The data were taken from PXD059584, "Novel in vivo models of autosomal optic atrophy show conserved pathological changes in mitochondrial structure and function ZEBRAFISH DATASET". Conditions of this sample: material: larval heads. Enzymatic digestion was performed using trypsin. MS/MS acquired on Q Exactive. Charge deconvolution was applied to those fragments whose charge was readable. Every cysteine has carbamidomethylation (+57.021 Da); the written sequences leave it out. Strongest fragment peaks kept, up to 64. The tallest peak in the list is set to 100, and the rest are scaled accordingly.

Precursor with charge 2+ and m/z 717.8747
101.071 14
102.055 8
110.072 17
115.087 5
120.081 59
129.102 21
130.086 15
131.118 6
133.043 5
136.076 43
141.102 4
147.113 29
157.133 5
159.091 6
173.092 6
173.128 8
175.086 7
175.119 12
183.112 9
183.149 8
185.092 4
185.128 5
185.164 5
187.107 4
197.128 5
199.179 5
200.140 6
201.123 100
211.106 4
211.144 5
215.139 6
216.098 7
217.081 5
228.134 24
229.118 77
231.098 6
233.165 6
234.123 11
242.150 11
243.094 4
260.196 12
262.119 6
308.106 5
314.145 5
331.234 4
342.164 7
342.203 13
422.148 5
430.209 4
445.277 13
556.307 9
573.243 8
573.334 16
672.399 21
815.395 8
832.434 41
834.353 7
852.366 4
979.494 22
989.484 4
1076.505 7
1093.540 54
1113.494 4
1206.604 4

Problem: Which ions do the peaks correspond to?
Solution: {"a2": 201.123, "b2": 229.118, "Imm-F": 120.081, "y9": 1093.540, "y7": 832.434, "y1": 147.113, "IN internal": 228.134, "y8": 979.494, "y1-H2O": 129.102, "y6": 672.399, "y5": 573.334, "y1-NH3": 130.086, "Imm-Q": 101.071, "b3": 342.203, "y4": 445.277, "y2": 260.196, "NF-CO internal": 234.123, "y5-NH3": 556.307, "NF internal": 262.119, "IN-CO internal": 200.140, "FC internal": 308.106, "QNA internal": 314.145, "AI-CO internal": 157.133, "NFC internal": 422.148, "Imm-C(cam)": 133.043, "AI internal": 185.128, "y3": 331.234, "b2-H2O": 211.106}

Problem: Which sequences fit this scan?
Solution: DLINFCVQNAIK
Probability correct: 0.99

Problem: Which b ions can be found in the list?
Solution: b2 and b3.

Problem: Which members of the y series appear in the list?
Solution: y1, y2, y3, y4, y5, y6, y7, y8 and y9.